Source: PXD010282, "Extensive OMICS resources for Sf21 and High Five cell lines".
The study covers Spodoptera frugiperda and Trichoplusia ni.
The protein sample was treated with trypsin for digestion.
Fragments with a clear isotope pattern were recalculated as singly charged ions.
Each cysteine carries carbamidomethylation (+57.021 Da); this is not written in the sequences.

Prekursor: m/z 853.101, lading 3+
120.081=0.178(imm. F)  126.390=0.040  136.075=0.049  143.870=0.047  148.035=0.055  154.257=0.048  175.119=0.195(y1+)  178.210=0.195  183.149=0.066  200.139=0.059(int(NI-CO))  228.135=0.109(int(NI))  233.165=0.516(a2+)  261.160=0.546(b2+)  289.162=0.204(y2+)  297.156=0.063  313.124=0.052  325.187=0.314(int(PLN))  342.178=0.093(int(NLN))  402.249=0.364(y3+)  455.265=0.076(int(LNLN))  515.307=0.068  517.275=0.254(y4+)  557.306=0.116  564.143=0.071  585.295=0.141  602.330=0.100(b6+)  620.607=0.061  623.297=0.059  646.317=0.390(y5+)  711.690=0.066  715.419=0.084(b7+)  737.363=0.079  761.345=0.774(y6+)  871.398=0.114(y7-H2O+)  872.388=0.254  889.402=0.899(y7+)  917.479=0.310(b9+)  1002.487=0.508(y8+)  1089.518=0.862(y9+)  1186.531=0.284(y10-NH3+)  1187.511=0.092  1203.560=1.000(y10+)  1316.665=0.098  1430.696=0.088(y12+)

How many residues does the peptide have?
23 residues.

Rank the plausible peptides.
FLLGGNISDPLNLNSLQDEDINR [0.99]

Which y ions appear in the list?
y1, y2, y3, y4, y5, y6, y7, y8, y9, y10 and y12.

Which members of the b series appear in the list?
b2, b6, b7 and b9.